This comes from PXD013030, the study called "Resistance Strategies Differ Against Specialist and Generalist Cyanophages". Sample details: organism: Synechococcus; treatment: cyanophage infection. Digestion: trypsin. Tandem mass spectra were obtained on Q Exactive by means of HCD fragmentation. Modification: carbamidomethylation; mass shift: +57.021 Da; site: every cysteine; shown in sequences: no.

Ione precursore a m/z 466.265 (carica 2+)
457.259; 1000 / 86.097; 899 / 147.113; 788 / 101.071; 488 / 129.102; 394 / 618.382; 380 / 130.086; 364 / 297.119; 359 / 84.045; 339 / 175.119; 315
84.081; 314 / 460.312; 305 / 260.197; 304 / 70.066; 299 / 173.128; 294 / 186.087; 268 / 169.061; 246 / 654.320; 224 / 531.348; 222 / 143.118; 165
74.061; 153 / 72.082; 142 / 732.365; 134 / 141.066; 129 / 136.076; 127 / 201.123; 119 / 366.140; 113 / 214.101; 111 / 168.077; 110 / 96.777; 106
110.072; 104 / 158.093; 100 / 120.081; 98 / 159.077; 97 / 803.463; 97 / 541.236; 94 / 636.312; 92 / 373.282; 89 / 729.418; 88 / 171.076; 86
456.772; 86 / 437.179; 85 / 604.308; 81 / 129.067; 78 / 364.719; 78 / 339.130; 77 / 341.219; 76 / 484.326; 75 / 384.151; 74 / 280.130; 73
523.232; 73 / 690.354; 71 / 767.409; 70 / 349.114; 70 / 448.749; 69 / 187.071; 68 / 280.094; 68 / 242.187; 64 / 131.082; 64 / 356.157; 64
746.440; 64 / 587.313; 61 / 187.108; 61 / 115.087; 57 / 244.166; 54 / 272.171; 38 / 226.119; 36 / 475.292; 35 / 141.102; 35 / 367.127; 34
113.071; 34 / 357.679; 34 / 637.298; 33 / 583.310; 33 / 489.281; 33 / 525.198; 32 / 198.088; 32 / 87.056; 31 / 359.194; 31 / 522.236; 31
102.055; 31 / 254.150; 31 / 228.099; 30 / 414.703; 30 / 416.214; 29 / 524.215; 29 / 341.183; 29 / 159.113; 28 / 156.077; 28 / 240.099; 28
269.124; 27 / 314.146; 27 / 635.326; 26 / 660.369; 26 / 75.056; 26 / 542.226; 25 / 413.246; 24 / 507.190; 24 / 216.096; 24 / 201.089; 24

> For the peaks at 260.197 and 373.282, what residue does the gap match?
The observed gap, 113.085, agrees with the residue mass of leucine or isoleucine (L/I), 113.084.

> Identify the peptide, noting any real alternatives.
QGQSASLIK [0.99]

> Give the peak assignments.
- Q-NH3 immonium, 84.05
- K-NH3 immonium, 84.08
- L/I immonium, 86.10
- a1, 101.07
- y1-H2O, 129.10
- y1-NH3, 130.09
- int SA-CO, 131.08
- int SA-H2O, 141.07
- y1, 147.11
- a2, 158.09
- int SA, 159.08
- b2-H2O, 168.08
- b2-NH3, 169.06
- int SL-CO, 173.13
- b2, 186.09
- int QS-H2O, 198.09
- int SL, 201.12
- int QS, 216.10
- y2-H2O, 242.19
- y2, 260.20
- b3-NH3, 297.12
- b3, 314.15
- int SASL, 359.19
- y7-H2O 2+, 364.72
- y3, 373.28
- b4-NH3, 384.15
- p-H2O 2+, 457.26
- y4, 460.31
- y5, 531.35
- b6-H2O, 541.24
- y6, 618.38
- b7-H2O, 654.32
- y7-NH3, 729.42
- y7, 746.44
- b8-H2O, 767.41
- y8, 803.46

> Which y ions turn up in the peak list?
y1, y2, y3, y4, y5, y6, y7 and y8.

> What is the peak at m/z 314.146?
The ion b3 gives the peak at m/z 314.146; it corresponds to the first 3 residues (QGQ), charge 1+.

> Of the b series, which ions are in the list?
b2 and b3.

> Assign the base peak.
The signal at m/z 457.259 corresponds to p-H2O 2+, namely the whole peptide after loss of water.